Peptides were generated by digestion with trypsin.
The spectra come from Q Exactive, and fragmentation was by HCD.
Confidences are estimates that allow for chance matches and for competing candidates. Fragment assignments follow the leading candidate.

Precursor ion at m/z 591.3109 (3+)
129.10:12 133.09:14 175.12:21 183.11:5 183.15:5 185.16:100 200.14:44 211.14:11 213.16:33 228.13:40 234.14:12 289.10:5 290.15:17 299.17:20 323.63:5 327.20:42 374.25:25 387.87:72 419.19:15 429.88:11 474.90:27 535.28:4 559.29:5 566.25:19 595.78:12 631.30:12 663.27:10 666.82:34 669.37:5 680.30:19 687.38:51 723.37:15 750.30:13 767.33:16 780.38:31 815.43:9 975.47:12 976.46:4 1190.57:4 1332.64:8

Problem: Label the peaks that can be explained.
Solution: y1-H2O (129.10) | a2 (185.16) | IN-CO internal (200.14) | b2 (213.16) | IN internal (228.13) | QC(cam) internal (289.10) | NIA internal (299.17) | b3 (327.20) | y3 (374.25) | y10^2+ (595.78) | y11^2+ (631.30) | y12^2+ (666.82) | y6-H2O (669.37) | y6 (687.38) | y13^2+ (723.37) | y14^2+ (780.38) | y7 (815.43) | y8 (975.47) | y10 (1190.57) | y12 (1332.64)

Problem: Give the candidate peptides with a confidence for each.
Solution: VINIAASQC(cam)QPTDARK - 99%

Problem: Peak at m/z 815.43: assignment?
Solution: m/z 815.43 corresponds to y7, i.e. the last 7 residues (QPTDARK), charge 1+.